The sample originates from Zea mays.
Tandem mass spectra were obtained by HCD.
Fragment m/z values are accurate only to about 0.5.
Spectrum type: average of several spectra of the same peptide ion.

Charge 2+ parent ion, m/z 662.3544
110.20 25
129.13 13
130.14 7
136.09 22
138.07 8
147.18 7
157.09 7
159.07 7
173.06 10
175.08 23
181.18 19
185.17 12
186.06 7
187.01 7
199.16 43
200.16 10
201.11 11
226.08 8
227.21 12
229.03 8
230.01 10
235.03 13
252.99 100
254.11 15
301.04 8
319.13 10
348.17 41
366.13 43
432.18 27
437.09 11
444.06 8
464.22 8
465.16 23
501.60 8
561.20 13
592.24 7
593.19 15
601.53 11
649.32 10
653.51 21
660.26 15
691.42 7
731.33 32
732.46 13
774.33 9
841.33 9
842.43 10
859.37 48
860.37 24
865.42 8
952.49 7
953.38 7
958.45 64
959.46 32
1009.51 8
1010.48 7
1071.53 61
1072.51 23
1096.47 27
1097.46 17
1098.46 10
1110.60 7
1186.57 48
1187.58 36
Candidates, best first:
1. HDIVQAVELGSR - very high, 99%
Modified residues: none | Formula: C56H94N18O19 | Explained intensity: 64% | Bonds covered: 10 of 11 | Order taken from the database: G10-S11
Peak annotations:
mz,ion
252.99,b2
958.45,y9
1071.53,y10
859.37,y8
1186.57,y11
366.13,b3
348.17,b3-H2O
1187.58,y11 isotope
731.33,y7
959.46,y9 isotope
432.18,y4
860.37,y8 isotope
465.16,b4
1072.51,y10 isotope
175.08,y1
653.51,p-H2O 2+
593.19,b5
660.26,y6
561.20,y5
235.03,b2-H2O
732.46,y7 isotope
437.09,a4
842.43,y8-NH3
319.13,y3
841.33,y8-H2O
301.04,y3-H2O
157.09,y1-H2O